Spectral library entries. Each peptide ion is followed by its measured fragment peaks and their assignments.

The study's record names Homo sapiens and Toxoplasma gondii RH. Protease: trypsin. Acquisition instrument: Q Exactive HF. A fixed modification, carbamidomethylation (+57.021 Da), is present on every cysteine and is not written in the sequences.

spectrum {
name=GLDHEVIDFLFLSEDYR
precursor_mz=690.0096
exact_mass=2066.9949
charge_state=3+
n  m/z  rel_int  label
1  120.081  9  imm. F
2  129.103  2
3  136.076  4  imm. Y
4  147.113  1
5  169.098  2
6  175.119  4  y1
7  185.165  3
8  197.129  2
9  199.181  2
10  201.124  6
11  211.145  2
12  213.160  2
13  215.140  2
14  217.135  2
15  229.120  5
16  233.165  2
17  235.109  2
18  243.135  1
19  249.161  2
20  261.161  2
21  263.104  2
22  268.168  2
23  277.117  1
24  280.168  2
25  308.161  2
26  310.213  2
27  337.186  2
28  338.182  13  y2
29  393.250  7
30  407.263  3
31  421.246  5
32  425.240  7
33  443.246  3
34  448.230  3
35  538.325  6
36  561.316  6
37  570.275  5
38  577.375  4
39  582.341  20
40  620.844  5
41  626.428  4
42  639.306  6
43  651.307  11  b6
44  669.286  33  y5
45  676.344  9
46  717.340  14
47  719.408  9
48  723.477  100
49  764.390  8  b7
50  775.413  11
51  782.367  15  y6
52  788.444  6
53  822.543  14
54  829.358  6
55  846.379  52
56  874.478  10
57  879.426  16  b8
58  895.498  17
59  929.439  17  y7
60  945.528  9
61  959.469  35
62  976.518  10
63  1026.487  42  b9
64  1041.496  17
}
Assignment confidence: confident, 99%

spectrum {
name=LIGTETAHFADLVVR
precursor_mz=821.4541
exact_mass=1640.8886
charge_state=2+
n  m/z  rel_int  label
1  159.092  1
2  175.119  4  y1
3  199.181  5  a2
4  227.176  2  b2
5  478.772  6  y8++
6  486.342  20  y4
7  514.293  1  b5
8  537.269  2
9  545.812  2
10  564.812  4  y10++
11  569.271  2
12  597.268  3
13  601.370  4  y5
14  650.355  2
15  657.354  2
16  668.354  2  b7-H2O
17  672.406  19  y6
18  679.854  4  y12++
19  683.354  2
20  689.308  5
21  699.360  7  y13-H2O++
22  706.326  4
23  708.368  17  y13++
24  710.354  2
25  731.360  1
26  744.323  4
27  755.398  4
28  764.915  8  y14++
29  773.346  2
30  782.406  4
31  795.430  3
32  802.416  5
33  812.435  2
34  819.473  63  y7
35  823.413  6
36  854.445  4
37  857.424  2
38  871.433  7
39  895.421  2
40  902.441  2
41  920.457  12
42  930.407  4
43  956.533  82  y8
44  966.502  9
45  970.489  6  b9
46  983.519  6
47  997.503  3
48  1027.574  50  y9
49  1043.487  4
50  1060.523  3
51  1067.532  16
52  1111.540  6
53  1128.619  60  y10
54  1137.564  5
55  1142.547  4
56  1156.568  9  b11
57  1170.597  4
58  1195.591  4
59  1200.619  8
60  1257.655  35  y11
61  1282.616  12
62  1358.707  6  y12
63  1397.707  14  y13-H2O
64  1415.732  100  y13
}
Assignment confidence: confident, 99%

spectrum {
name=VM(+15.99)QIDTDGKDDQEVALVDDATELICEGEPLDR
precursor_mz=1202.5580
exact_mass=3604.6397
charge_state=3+
n  m/z  rel_int  label
1  166.087  2
2  175.120  3  y1
3  247.111  3  b2
4  276.103  1  int M(+15.99)Q
5  310.212  1
6  357.177  3  int QID
7  375.170  5  b3
8  385.134  1
9  443.209  1
10  456.296  1
11  460.260  2  a4
12  470.261  3
13  483.260  2  y4-NH3
14  488.254  4  b4
15  500.284  46  y4
16  504.203  1
17  530.253  3
18  579.311  2
19  600.261  2
20  603.285  2  b5
21  611.323  3  y5-H2O
22  629.320  4  y5
23  645.276  2
24  686.349  23  y6
25  699.324  2
26  704.328  2  b6
27  732.318  5
28  737.821  7
29  744.342  3
30  746.316  12  b13++
31  773.337  6
32  781.840  7
33  787.346  6  b14-NH3++
34  795.851  16  b14++
35  800.390  3
36  815.382  19  y7
37  819.345  4  b7
38  831.368  27  b15++
39  878.516  24
40  887.906  4  b16++
41  937.461  5
42  958.411  14
43  975.420  100  y8
44  988.417  5
45  1001.496  5
46  1038.461  5
47  1056.771  7
48  1071.511  5
49  1088.505  83  y9
50  1141.631  10
51  1154.637  31
52  1174.490  7
53  1330.629  42  y11
54  1431.674  49  y12
55  1732.774  41  y15
}
Assignment confidence: confident, 99%

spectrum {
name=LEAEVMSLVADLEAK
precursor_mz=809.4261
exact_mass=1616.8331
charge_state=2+
n  m/z  rel_int  label
1  110.072  1
2  120.081  3
3  159.092  2
4  175.119  4
5  215.140  4  a2
6  243.134  5  b2
7  244.093  3
8  300.157  2
9  314.171  2  b3
10  330.130  2
11  338.135  3
12  380.197  3
13  398.252  2
14  411.182  1
15  416.262  9
16  429.201  2
17  443.213  4  b4
18  449.216  3
19  460.275  3  y4
20  467.230  4
21  468.241  2
22  524.250  1
23  531.291  3
24  550.252  2
25  560.237  3
26  567.248  2
27  575.310  4  y5
28  578.257  6
29  596.270  6
30  618.322  20
31  646.348  12  y6
32  680.312  3
33  682.338  2
34  689.359  41
35  707.406  3
36  725.336  4
37  743.340  10
38  745.412  7  y7
39  761.358  3
40  775.412  3
41  795.353  3
42  812.358  11
43  830.382  8
44  841.406  6
45  858.483  11  y8
46  875.439  100
47  885.438  5
48  915.388  3
49  941.401  22
50  945.528  26  y9
51  960.415  35
52  988.523  29
53  1040.472  11
54  1054.521  14
55  1058.485  40
56  1076.572  37  y10
57  1084.617  47
58  1099.539  4
59  1118.560  16
60  1148.617  10
61  1175.622  23  y11
62  1189.535  6
63  1232.620  19
64  1315.736  7
}
Assignment confidence: confident, 99%